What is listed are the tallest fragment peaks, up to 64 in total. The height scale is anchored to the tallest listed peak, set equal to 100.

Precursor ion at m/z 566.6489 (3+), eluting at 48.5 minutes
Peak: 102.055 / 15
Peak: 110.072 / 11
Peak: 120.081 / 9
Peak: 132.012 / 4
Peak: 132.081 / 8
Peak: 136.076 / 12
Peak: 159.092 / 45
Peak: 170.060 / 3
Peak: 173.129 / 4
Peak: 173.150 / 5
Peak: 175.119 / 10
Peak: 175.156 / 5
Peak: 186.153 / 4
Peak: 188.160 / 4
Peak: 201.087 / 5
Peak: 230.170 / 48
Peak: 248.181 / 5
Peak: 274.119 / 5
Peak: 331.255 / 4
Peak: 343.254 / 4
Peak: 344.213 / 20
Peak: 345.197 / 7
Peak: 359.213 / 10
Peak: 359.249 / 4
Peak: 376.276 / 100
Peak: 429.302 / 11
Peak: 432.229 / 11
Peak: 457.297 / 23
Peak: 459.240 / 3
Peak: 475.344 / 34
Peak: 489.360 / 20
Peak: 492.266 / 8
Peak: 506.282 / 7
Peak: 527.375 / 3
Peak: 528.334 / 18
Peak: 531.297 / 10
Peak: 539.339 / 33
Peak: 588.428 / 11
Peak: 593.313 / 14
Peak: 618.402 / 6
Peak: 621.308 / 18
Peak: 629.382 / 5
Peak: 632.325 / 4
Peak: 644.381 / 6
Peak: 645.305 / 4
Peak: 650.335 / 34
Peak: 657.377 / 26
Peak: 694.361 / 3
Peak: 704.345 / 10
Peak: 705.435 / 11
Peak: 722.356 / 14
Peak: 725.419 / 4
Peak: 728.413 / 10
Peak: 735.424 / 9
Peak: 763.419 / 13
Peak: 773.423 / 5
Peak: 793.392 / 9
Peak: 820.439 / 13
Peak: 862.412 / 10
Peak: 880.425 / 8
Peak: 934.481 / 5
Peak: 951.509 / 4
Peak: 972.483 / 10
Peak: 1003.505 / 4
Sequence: (tmt)-DFETASLSEIK(tmt), probability 99%
Mods: a TMT 6/10/11-plex tag on the N-terminus and a TMT 6/10/11-plex tag on K11 | Precursor error: -2.4 ppm | Matched intensity: 42% | Bonds covered: 10 of 10 | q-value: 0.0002 | Observed mass: 1696.925 Da | Order not fixed by the main ion series: none
Identified fragments: 102.055 -> imm E, 120.081 -> imm F, 230.170 -> tag ion, 344.213 -> y4-H2O²⁺, 345.197 -> b1, 359.249 -> y1-NH3, 376.276 -> y1, 489.360 -> y2, 492.266 -> b2, 593.313 -> a3, 618.402 -> y3, 621.308 -> b3, 694.361 -> a4, 704.345 -> b4-H2O, 705.435 -> y4, 722.356 -> b4, 793.392 -> b5, 862.412 -> b6-H2O, 880.425 -> b6

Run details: The specimen is from Danio rerio. Conditions of this sample: material: testis; time: 21 days exposure. For digestion, trypsin was used. Instrument | Q Exactive.